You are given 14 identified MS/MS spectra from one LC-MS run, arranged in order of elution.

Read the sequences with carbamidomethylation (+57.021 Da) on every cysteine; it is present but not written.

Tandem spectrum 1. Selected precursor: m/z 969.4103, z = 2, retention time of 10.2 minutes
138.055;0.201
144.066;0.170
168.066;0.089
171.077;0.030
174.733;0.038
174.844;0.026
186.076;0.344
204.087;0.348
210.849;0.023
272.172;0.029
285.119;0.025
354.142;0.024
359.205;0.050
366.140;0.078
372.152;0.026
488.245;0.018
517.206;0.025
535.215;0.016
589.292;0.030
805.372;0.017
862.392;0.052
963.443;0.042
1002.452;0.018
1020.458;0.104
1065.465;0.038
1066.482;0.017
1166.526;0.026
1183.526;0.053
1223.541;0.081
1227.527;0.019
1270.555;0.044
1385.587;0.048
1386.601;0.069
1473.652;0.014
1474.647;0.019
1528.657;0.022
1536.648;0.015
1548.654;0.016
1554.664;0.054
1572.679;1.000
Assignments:
- 272.172: y2 +PR
- 359.205: y3 +S
- 488.245: y4 +E
- 589.292: y5 +T
- 805.372: y7 +SE
- 862.392: y8 +G
- 963.443: y9 +T
- 1020.458: y10 +G
- 1183.526: y11 +Y
- 1270.555: y12 +S
- 1002.452: y10-H2O
- 285.119: b4-H2O
- 372.152: b5-H2O
- 535.215: b6-H2O
- 138.055: HexNAc fragment oxonium
- 144.066: HexNAc fragment oxonium
- 168.066: HexNAc-2H2O oxonium
- 186.076: HexNAc-H2O oxonium
- 204.087: HexNAc oxonium
- 366.140: HexHexNAc oxonium
- 1572.679: Y0
Likeliest peptide: GGSTSYGTGSETESPR plus O-linked sugar of composition HexNAc1Hex1 (+365.132 Da), site not determined
Assignment confidence: 0.90
Observed mass: 1936.806 Da

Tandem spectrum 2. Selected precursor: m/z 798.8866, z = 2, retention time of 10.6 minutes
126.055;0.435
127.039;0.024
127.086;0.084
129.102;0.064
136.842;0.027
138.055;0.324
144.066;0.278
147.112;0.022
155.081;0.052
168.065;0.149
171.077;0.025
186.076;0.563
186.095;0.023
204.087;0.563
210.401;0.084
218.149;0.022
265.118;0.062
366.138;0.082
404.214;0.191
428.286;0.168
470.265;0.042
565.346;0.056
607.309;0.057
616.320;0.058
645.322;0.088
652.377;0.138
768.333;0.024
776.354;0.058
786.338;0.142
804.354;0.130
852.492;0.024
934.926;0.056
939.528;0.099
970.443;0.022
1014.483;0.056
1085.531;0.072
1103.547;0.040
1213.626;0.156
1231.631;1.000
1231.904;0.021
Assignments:
- 147.112: y1 +K
- 218.149: y2 +A
- 428.286: y4 +PI
- 565.346: y5 +H
- 652.377: y6 +S
- 852.492: y8 +TV
- 939.528: y9 +S
- 470.265: y9++
- 804.354: b7
- 1014.483: b9 +PI
- 1085.531: b10 +A
- 129.102: y1-H2O
- 786.338: b7-H2O
- 265.118: a2
- 776.354: a7
- 138.055: HexNAc fragment oxonium
- 144.066: HexNAc fragment oxonium
- 168.065: HexNAc-2H2O oxonium
- 186.076: HexNAc-H2O oxonium
- 204.087: HexNAc oxonium
- 366.138: HexHexNAc oxonium
- 616.320: Y0++
- 1231.631: Y0
Likeliest peptide: EYSTVSHPIAK and O-linked sugar of composition HexNAc1Hex1 (+365.132 Da), position not fixed by the fragments
Assignment confidence: 0.90
Observed mass: 1595.759 Da

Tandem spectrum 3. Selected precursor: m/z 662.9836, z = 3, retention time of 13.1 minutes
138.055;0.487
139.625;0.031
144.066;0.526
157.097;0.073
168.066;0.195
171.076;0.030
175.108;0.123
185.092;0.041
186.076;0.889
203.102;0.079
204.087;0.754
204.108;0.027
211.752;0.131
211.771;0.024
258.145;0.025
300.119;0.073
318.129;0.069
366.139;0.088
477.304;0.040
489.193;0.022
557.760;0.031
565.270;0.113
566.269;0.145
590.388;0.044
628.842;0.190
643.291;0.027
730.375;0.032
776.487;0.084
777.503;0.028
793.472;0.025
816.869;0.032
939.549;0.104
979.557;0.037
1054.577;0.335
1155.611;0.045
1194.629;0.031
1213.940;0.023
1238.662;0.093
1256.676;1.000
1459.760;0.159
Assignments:
- 477.304: y4
- 590.388: y5 +L
- 776.487: y7 +SV
- 939.549: y8 +Y
- 1054.577: y9 +D
- 203.102: b2 +TT
- 318.129: b3 +D
- 185.092: b2-H2O
- 300.119: b3-H2O
- 175.108: a2
- 138.055: HexNAc fragment oxonium
- 144.066: HexNAc fragment oxonium
- 168.066: HexNAc-2H2O oxonium
- 186.076: HexNAc-H2O oxonium
- 204.087: HexNAc oxonium
- 366.139: HexHexNAc oxonium
- 628.842: Y0++
- 730.375: Y1++
- 1256.676: Y0
- 1459.760: Y1
Likeliest peptide: TTDYSVLTTKK, carrying O-linked sugar of composition HexNAc2Hex2 (+730.264 Da) at an undetermined site
Assignment confidence: 0.90
Observed mass: 1985.929 Da

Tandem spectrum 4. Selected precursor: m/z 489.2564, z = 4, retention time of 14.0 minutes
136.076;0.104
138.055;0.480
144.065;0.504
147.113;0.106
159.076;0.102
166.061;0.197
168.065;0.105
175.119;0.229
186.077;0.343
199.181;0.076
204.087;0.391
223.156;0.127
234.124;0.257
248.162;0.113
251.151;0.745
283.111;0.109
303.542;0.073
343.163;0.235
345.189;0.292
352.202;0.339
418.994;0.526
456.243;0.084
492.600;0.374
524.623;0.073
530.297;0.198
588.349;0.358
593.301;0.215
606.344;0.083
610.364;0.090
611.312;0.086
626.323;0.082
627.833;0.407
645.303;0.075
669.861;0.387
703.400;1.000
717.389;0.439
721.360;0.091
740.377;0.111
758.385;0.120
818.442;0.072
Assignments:
- 147.113: y1 +K
- 248.162: y2 +T
- 606.344: y6
- 703.400: y7 +P
- 669.861: y13++
- 492.600: y14+++ +H
- 251.151: b2 +LH
- 352.202: b3 +T
- 611.312: b6 +TSA
- 758.385: b7 +F
- 593.301: b6-H2O
- 740.377: b7-H2O
- 223.156: a2
- 138.055: HexNAc fragment oxonium
- 144.065: HexNAc fragment oxonium
- 168.065: HexNAc-2H2O oxonium
- 186.077: HexNAc-H2O oxonium
- 204.087: HexNAc oxonium
- 530.297: Y0+++
- 159.076: internal SA
- 343.163: internal PSSA
- 456.243: internal PSSAI
Likeliest peptide: LHTTSAFKPSSAITK, carrying O-linked sugar of composition HexNAc1Hex1 (+365.132 Da) at an undetermined site
Assignment confidence: 0.90
Observed mass: 1952.996 Da

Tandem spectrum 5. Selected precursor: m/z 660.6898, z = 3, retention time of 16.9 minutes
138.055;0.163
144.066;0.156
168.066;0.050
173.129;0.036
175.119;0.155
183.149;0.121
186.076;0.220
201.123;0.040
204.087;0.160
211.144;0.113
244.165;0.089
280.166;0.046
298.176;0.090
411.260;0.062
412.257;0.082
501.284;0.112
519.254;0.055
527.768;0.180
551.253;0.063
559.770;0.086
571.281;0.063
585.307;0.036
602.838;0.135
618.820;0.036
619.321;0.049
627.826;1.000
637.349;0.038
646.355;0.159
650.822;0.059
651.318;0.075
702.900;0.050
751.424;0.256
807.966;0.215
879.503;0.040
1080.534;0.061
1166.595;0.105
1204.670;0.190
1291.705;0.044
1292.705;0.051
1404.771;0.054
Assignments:
- 244.165: y2 +PK
- 412.257: y4 +PA
- 879.503: y8
- 1204.670: y11 +PEV
- 602.838: y11++
- 1291.705: y12 +S
- 646.355: y12++
- 1404.771: y13 +L
- 702.900: y13++
- 751.424: y14++ +P
- 501.284: y14+++
- 211.144: b2 +IP
- 411.260: b4 +LS
- 637.349: b6 +PE
- 298.176: y3-NH3
- 183.149: a2
- 138.055: HexNAc fragment oxonium
- 144.066: HexNAc fragment oxonium
- 168.066: HexNAc-2H2O oxonium
- 186.076: HexNAc-H2O oxonium
- 204.087: HexNAc oxonium
- 807.966: Y0++
- 173.129: internal LS-CO
- 201.123: internal LS
- 1292.705: y12 isotope
Likeliest peptide: IPLSPEVTHTKPAPK with O-linked sugar of composition HexNAc1Hex1 (+365.132 Da) (unlocalised)
Assignment confidence: 0.90
Observed mass: 1979.048 Da

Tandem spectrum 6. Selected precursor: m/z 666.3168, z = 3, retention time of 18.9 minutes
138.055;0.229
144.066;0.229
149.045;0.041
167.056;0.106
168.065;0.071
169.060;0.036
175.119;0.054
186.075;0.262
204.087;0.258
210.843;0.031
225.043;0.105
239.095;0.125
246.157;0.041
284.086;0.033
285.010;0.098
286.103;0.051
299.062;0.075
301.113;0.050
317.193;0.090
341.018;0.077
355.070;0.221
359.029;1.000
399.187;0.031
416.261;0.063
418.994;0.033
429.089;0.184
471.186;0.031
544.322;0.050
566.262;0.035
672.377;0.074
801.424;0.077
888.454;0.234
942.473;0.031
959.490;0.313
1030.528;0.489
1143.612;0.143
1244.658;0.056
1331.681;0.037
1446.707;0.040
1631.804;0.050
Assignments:
- 175.119: y1 +R
- 246.157: y2 +A
- 317.193: y3 +A
- 416.261: y4 +V
- 544.322: y5 +Q
- 672.377: y6 +Q
- 801.424: y7 +E
- 888.454: y8 +S
- 959.490: y9 +A
- 1030.528: y10 +A
- 1143.612: y11 +I
- 1244.658: y12 +T
- 1331.681: y13 +S
- 1446.707: y14 +D
- 301.113: b3 +GQD
- 942.473: y9-NH3
- 169.060: b2-NH3
- 284.086: b3-NH3
- 471.186: b5-H2O
- 138.055: HexNAc fragment oxonium
- 144.066: HexNAc fragment oxonium
- 168.065: HexNAc-2H2O oxonium
- 186.075: HexNAc-H2O oxonium
- 204.087: HexNAc oxonium
- 1631.804: Y0
Likeliest peptide: GQDSTIAASEQQVAAR plus O-linked sugar of composition HexNAc1Hex1 (+365.132 Da), site not determined
Assignment confidence: 0.90
Observed mass: 1995.929 Da

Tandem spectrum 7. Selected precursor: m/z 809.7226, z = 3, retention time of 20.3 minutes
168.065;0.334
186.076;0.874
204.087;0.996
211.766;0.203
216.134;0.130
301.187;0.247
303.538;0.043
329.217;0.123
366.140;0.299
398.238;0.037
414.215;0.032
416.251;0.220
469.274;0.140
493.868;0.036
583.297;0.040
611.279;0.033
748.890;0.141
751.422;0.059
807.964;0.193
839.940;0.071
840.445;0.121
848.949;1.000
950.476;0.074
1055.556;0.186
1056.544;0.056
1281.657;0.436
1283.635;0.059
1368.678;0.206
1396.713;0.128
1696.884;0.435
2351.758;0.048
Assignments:
- 301.187: y3 +PGK
- 469.274: y5 +PA
- 1055.556: y10
- 1281.657: y12 +PE
- 1368.678: y13 +S
- 748.890: y14++ +K
- 329.217: b3 +ISK
- 416.251: b4 +S
- 840.445: b8
- 1396.713: b13
- 398.238: b4-H2O
- 168.065: HexNAc-2H2O oxonium
- 186.076: HexNAc-H2O oxonium
- 204.087: HexNAc oxonium
- 366.140: HexHexNAc oxonium
- 848.949: Y0++
- 950.476: Y1++
- 1696.884: Y0
- 216.134: internal SK
- 611.279: internal PEPTW
Likeliest peptide: ISKSPEPTWTTPAPGK + O-linked sugar of composition HexNAc2Hex2 (+730.264 Da) (site open)
Assignment confidence: 0.90
Observed mass: 2426.146 Da

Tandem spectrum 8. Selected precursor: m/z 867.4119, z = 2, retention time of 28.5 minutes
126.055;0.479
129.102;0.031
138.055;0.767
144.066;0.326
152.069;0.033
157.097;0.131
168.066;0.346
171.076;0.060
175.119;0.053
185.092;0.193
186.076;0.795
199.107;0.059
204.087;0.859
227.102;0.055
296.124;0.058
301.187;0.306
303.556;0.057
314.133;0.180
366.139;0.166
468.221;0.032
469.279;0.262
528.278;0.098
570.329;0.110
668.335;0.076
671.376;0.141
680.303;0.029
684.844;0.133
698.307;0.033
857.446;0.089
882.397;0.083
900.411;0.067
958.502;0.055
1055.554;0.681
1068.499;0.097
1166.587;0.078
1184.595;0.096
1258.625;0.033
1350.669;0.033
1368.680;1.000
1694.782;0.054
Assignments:
- 301.187: y3 +PGK
- 469.279: y5 +PA
- 570.329: y6 +T
- 671.376: y7 +T
- 857.446: y8 +W
- 958.502: y9 +T
- 1055.554: y10 +P
- 528.278: y10++
- 1184.595: y11 +E
- 185.092: b2 +SP
- 314.133: b3 +E
- 698.307: b6 +PTW
- 900.411: b8 +TT
- 1068.499: b10 +PA
- 129.102: y1-H2O
- 1166.587: y11-H2O
- 296.124: b3-H2O
- 680.303: b6-H2O
- 882.397: b8-H2O
- 157.097: a2
- 138.055: HexNAc fragment oxonium
- 144.066: HexNAc fragment oxonium
- 168.066: HexNAc-2H2O oxonium
- 186.076: HexNAc-H2O oxonium
- 204.087: HexNAc oxonium
- 366.139: HexHexNAc oxonium
- 684.844: Y0++
- 1368.680: Y0
- 199.107: internal PT
- 227.102: internal PE
Likeliest peptide: SPEPTWTTPAPGK and O-linked sugar of composition HexNAc1Hex1 (+365.132 Da), position not fixed by the fragments
Assignment confidence: 0.90
Observed mass: 1732.809 Da

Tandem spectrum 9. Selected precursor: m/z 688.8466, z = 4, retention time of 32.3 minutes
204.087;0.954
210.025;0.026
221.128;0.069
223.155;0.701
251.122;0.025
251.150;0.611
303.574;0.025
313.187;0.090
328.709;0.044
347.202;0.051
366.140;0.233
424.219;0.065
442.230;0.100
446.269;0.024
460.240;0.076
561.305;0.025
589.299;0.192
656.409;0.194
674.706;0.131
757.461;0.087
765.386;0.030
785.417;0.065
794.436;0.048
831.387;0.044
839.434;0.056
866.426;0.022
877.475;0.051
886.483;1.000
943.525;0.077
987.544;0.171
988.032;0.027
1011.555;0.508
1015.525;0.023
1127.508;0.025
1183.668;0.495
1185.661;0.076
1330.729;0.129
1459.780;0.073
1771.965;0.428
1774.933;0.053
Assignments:
- 347.202: y3 +TAR
- 446.269: y4 +V
- 656.409: y6 +PL
- 328.709: y6++
- 757.461: y7 +T
- 886.483: y8 +E
- 987.544: y9 +T
- 1183.668: y11 +PV
- 1330.729: y12 +F
- 1459.780: y13 +E
- 794.436: y14++ +K
- 1771.965: y16 +PS
- 251.150: b2 +HI
- 839.434: b7
- 877.475: y16-H2O++
- 460.240: b8-NH3++
- 223.155: a2
- 204.087: HexNAc oxonium
- 366.140: HexHexNAc oxonium
- 674.706: Y0+++
- 1011.555: Y0++
- 313.187: internal PSK
- 442.230: internal PSKE
- 589.299: internal PSKEF
Likeliest peptide: HIPSKEFPVTETPLVTAR plus O-linked sugar of composition HexNAc2Hex2 (+730.264 Da), site not determined
Assignment confidence: 0.90
Observed mass: 2751.357 Da

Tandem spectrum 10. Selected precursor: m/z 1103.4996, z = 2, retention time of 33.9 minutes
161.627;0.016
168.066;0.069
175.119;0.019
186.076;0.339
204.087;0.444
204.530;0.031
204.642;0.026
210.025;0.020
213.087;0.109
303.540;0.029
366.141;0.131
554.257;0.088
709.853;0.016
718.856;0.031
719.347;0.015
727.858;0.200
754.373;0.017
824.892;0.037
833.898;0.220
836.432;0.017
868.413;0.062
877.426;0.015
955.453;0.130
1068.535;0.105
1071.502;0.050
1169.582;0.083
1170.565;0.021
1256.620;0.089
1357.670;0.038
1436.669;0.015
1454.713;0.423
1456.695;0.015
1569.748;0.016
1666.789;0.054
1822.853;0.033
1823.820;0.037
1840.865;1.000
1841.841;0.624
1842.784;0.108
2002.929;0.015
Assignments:
- 175.119: y1 +R
- 554.257: y4 +SYE
- 754.373: y6 +TV
- 868.413: y7 +N
- 955.453: y8 +S
- 1068.535: y9 +L
- 1169.582: y10 +T
- 1256.620: y11 +S
- 1357.670: y12 +T
- 1454.713: y13 +P
- 727.858: y13++
- 1569.748: y14 +D
- 1666.789: y15 +P
- 833.898: y15++
- 877.426: y16++ +S
- 718.856: y13-H2O++
- 719.347: y13-NH3++
- 824.892: y15-H2O++
- 168.066: HexNAc-2H2O oxonium
- 186.076: HexNAc-H2O oxonium
- 204.087: HexNAc oxonium
- 366.141: HexHexNAc oxonium
- 1840.865: Y0
- 213.087: internal PD
Likeliest peptide: SSPDPTSTLSNTVSYER plus O-linked sugar of composition HexNAc1Hex1 (+365.132 Da), site not determined
Assignment confidence: 0.90
Observed mass: 2204.985 Da

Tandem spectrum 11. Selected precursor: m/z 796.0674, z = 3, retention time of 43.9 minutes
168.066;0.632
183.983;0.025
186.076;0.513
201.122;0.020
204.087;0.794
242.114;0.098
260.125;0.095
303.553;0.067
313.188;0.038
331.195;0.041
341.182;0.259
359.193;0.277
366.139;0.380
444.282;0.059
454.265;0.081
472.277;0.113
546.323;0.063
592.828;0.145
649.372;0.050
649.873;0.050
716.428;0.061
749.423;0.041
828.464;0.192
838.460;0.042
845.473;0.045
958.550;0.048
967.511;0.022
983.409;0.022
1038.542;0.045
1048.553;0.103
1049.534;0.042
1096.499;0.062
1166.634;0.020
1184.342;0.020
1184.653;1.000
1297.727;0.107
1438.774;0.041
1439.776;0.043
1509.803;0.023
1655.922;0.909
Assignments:
- 546.323: y5
- 716.428: y7 +GI
- 845.473: y8 +E
- 958.550: y9 +I
- 1184.653: y11 +PE
- 592.828: y11++
- 1297.727: y12 +I
- 649.372: y12++
- 749.423: y14++ +TV
- 260.125: b3 +SAT
- 359.193: b4 +V
- 472.277: b5 +I
- 1438.774: b14
- 1509.803: b15 +A
- 201.122: y2-NH3
- 1166.634: y11-H2O
- 242.114: b3-H2O
- 341.182: b4-H2O
- 454.265: b5-H2O
- 331.195: a4
- 444.282: a5
- 168.066: HexNAc-2H2O oxonium
- 186.076: HexNAc-H2O oxonium
- 204.087: HexNAc oxonium
- 366.139: HexHexNAc oxonium
- 828.464: Y0++
- 1655.922: Y0
- 649.873: y12++ isotope
- 1439.776: b14 isotope
Likeliest peptide: SATVIPEIEGIKAEAK + O-linked sugar of composition HexNAc2Hex2 (+730.264 Da) (site open)
Assignment confidence: 0.90
Observed mass: 2385.180 Da

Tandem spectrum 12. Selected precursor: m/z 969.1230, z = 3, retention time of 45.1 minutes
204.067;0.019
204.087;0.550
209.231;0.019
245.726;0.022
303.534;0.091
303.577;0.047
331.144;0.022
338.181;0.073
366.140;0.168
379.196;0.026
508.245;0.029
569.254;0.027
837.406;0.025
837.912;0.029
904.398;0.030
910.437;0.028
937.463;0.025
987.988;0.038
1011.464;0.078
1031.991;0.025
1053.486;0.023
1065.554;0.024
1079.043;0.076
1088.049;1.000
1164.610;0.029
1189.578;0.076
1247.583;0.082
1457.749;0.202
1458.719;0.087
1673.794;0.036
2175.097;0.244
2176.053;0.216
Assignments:
- 379.196: y3 +MTK
- 508.245: y4 +E
- 910.437: y8
- 1011.464: y9 +T
- 1247.583: y11 +HV
- 1457.749: y13 +PI
- 1673.794: y15 +SE
- 837.406: y15++
- 937.463: y17++ +SL
- 987.988: y18++ +T
- 1065.554: b10
- 1164.610: b11 +V
- 204.087: HexNAc oxonium
- 366.140: HexHexNAc oxonium
- 1088.049: Y0++
- 1189.578: Y1++
- 2175.097: Y0
- 338.181: internal HVT
- 837.912: y15++ isotope
Likeliest peptide: LSTSLSEPIHVTESSVEMTK + O-linked sugar of composition HexNAc2Hex2 (+730.264 Da) (site open)
Assignment confidence: 0.90
Observed mass: 2904.347 Da

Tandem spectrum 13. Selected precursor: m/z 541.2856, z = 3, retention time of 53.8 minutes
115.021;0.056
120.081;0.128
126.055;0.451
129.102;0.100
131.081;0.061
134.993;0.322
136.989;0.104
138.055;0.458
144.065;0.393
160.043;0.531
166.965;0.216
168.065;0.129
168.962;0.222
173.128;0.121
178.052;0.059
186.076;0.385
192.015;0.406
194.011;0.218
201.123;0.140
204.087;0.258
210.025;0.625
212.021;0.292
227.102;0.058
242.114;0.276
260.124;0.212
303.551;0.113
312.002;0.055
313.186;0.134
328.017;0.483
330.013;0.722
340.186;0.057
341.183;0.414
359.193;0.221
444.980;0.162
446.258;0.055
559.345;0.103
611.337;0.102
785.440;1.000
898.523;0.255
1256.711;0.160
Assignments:
- 446.258: y4
- 559.345: y5 +I
- 785.440: y7 +PE
- 898.523: y8 +I
- 260.124: b3 +SAT
- 359.193: b4 +V
- 129.102: y1-H2O
- 242.114: b3-H2O
- 341.183: b4-H2O
- 131.081: a2
- 138.055: HexNAc fragment oxonium
- 144.065: HexNAc fragment oxonium
- 168.065: HexNAc-2H2O oxonium
- 186.076: HexNAc-H2O oxonium
- 204.087: HexNAc oxonium
- 1256.711: Y0
- 173.128: internal TV-CO
- 201.123: internal TV
- 227.102: internal PE
- 340.186: internal IPE
Likeliest peptide: SATVIPEIEGIK with O-linked sugar of composition HexNAc1Hex1 (+365.132 Da); the site is not settled
Assignment confidence: 0.90
Observed mass: 1620.835 Da

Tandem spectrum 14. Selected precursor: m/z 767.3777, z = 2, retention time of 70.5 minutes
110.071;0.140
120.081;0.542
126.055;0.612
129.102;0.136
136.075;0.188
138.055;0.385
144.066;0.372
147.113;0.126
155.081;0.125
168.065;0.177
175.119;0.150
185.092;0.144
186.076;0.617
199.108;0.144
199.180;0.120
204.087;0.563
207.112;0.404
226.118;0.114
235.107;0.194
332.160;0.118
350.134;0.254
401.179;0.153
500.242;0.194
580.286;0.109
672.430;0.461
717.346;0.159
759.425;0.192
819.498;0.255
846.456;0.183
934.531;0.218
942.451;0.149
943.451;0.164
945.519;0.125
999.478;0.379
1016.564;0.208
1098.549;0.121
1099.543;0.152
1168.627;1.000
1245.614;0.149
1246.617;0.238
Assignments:
- 147.113: y1 +K
- 672.430: y6
- 819.498: y7 +F
- 934.531: y8 +D
- 235.107: b2 +SF
- 350.134: b3 +D
- 129.102: y1-H2O
- 207.112: a2
- 138.055: HexNAc fragment oxonium
- 144.066: HexNAc fragment oxonium
- 168.065: HexNAc-2H2O oxonium
- 186.076: HexNAc-H2O oxonium
- 204.087: HexNAc oxonium
- 1168.627: Y0
- 199.108: internal PT
- 120.081: immonium F
Likeliest peptide: SFDFPTLITK + O-linked sugar of composition HexNAc1Hex1 (+365.132 Da) (site open)
Assignment confidence: 0.90
Observed mass: 1532.741 Da

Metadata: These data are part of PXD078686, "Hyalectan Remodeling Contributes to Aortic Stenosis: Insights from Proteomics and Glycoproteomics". The specimen is from Homo sapiens. Sample details: material: aortic valve leaflet; extract: 4 M guanidine hydrochloride extract (core matrisome), deglycosylated. Digestion was done with trypsin. For these measurements the instrument was Q Exactive HF and fragmentation was done by HCD.